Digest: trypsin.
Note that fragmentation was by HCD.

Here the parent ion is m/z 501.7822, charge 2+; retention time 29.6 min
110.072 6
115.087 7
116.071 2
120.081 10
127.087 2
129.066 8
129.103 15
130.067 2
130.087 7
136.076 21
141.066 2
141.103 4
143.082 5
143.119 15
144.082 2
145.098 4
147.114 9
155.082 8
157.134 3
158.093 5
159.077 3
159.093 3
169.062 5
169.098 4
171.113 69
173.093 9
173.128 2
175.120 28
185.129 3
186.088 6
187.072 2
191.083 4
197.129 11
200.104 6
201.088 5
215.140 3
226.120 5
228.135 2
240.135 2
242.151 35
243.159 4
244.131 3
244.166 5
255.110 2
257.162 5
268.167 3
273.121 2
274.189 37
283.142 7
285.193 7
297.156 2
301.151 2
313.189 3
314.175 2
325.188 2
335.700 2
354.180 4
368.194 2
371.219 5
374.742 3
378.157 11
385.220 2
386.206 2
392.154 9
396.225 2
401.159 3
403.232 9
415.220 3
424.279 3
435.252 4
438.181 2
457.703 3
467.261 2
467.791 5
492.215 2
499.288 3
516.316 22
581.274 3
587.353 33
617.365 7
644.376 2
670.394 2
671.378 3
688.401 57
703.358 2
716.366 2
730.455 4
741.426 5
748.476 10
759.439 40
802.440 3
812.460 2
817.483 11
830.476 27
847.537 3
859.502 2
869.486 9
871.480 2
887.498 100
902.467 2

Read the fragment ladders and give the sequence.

Precursor m/z 501.7822 at 2+ works out to 1001.550 Da neutral mass.

The y-ion series, read from the C-terminus, with a start of 19.018 (water plus a proton):
y1 175.120: +156.102 = R
y2 274.189: +99.069 = V
y3 403.232: +129.043 = E
y4 516.316: +113.084 = L/I
y5 617.365: +101.049 = T
y6 730.455: +113.090 = L/I
y7 817.483: +87.028 = S
From the last y ion to the intact peptide (MH+): 185.07 = a gap, perhaps A + N, or G + Q

With a proton (1.007) as the starting point, the b ladder from the N-terminus reads:
b2 186.088: +185.081 = a gap, perhaps A + N, or G + Q
b3 273.121: +87.033 = S
b4 386.206: +113.085 = L/I

Partial sequence: [gap 185.081]SLTLEVR. L stands for leucine or isoleucine, which have the same mass.

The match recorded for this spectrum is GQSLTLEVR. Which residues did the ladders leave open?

Gap 185.081 -> GQ (185.080)
Its calculated mass is 1001.551 Da, and the precursor gives 1001.550.

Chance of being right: 99%
Annotation:
158.093: a2
169.062: b2-NH3
175.120: y1
186.088: b2
255.110: b3-H2O
257.162: y2-NH3
273.121: b3
274.189: y2
368.194: b4-H2O
385.220: y3-H2O
386.206: b4
403.232: y3
499.288: y4-NH3
516.316: y4
617.365: y5
730.455: y6
817.483: y7